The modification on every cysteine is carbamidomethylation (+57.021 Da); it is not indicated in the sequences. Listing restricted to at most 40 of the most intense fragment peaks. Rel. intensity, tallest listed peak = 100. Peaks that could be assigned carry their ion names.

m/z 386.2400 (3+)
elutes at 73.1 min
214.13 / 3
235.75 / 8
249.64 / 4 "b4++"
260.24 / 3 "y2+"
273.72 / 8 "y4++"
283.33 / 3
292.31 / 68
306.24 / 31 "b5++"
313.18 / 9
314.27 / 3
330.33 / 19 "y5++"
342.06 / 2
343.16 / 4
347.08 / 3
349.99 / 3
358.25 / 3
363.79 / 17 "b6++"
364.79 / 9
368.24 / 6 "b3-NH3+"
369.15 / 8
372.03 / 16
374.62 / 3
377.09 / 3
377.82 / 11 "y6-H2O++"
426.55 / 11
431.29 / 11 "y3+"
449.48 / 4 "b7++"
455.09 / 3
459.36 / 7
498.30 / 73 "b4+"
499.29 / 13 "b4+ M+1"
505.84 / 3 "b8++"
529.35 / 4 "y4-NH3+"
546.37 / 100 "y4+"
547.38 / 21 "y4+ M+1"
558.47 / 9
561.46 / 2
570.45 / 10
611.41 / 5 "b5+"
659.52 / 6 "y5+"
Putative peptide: IRDIIDK[+43.0058]LK
Assignment confidence: probable
Could also be: none
Modifications: carbamylation on K7
Theoretical neutral mass: 1155.6976 Da
Share of listed intensity explained: 64%
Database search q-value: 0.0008
Protein's organism: Bacillus subtilis
Precursor neutral mass: 1155.698 Da

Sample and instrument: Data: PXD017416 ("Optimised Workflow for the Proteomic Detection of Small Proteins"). organism=Bacillus subtilis subsp. subtilis str. 168. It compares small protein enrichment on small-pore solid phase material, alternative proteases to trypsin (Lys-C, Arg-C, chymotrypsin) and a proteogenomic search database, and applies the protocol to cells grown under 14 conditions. Digestion enzyme: trypsin. Fragmentation type: CID. Low-resolution MS/MS; allow 0.5 m/z on fragment masses.